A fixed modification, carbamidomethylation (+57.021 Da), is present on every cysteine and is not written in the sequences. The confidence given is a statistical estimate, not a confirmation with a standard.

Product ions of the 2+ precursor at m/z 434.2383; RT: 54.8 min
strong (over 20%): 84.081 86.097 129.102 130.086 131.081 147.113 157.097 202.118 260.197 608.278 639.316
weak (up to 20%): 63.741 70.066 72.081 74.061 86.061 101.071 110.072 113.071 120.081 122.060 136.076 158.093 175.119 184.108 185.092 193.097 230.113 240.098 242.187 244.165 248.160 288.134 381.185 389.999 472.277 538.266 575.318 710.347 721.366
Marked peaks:
147.113 y1 +K
260.197 y2 +L
472.277 y4 +PD
240.098 b2 +(pyro)-QQ
608.278 b5 +RPD
721.366 b6 +L
129.102 y1-H2O
130.086 y1-NH3
242.187 y2-H2O
70.066 imm(P)
84.081 imm(K-NH3)
86.097 imm(L/I)
101.071 imm(Q)
Match: (pyro)-QQRPDLK, probability 0.95
Formula: C37H62N12O12
Mass error: +1.2 ppm
Cleavages seen: 4 of 6
Neutral mass: 866.462 Da
Residues whose order the peaks leave open: Q1-Q2, P4-D5

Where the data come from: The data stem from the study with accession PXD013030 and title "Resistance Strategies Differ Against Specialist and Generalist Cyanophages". The sample: organism: Synechococcus; treatment: cyanophage infection. enzyme=trypsin. Acquired on Q Exactive with HCD.